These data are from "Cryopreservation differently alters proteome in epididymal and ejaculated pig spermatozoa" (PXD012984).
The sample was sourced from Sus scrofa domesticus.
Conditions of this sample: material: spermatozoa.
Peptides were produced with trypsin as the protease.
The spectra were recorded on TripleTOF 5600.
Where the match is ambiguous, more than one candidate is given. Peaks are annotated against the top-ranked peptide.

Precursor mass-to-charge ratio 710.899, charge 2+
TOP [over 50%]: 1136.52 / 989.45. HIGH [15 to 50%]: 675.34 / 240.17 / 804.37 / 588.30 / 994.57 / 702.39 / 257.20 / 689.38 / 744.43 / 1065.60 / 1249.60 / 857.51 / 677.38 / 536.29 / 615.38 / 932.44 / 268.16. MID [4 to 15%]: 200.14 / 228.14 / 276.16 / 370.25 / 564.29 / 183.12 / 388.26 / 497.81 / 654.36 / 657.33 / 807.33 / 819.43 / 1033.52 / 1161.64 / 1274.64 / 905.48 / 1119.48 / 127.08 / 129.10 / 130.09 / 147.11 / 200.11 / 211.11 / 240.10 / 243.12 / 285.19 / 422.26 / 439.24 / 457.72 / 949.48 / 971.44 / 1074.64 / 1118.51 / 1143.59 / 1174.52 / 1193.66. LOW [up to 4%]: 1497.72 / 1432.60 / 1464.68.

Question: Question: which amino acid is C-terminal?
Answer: Lysine (K).

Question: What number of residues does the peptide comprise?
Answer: 12 residues long.

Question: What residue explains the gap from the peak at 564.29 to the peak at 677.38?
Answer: A residue mass of 113.08, that of leucine or isoleucine (L/I), matches the observed gap of 113.09.

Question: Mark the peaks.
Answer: 129.10 -> y1-H2O, 147.11 -> y1, 211.11 -> b2-NH3, 228.14 -> b2, 388.26 -> y3, 536.29 -> a5, 564.29 -> b5, 615.38 -> y5, 654.36 -> y11++, 677.38 -> b6, 702.39 -> precursor-NH3++, 744.43 -> y6, 857.51 -> y7, 905.48 -> b8, 994.57 -> y8, 1033.52 -> b9, 1065.60 -> y9, 1143.59 -> b10-H2O, 1193.66 -> y10

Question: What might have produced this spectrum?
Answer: LNQAHIEVQQLK
Certainty: 99%
Other candidates: none

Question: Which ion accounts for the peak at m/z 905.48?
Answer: m/z 905.48 is labelled b8, which refers to the first 8 residues (LNQAHIEV), charge 1+.

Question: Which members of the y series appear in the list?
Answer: y1, y3, y5, y6, y7, y8, y9, y10 and y11.

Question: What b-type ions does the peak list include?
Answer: b2, b5, b6, b8 and b9.

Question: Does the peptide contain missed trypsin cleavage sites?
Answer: No.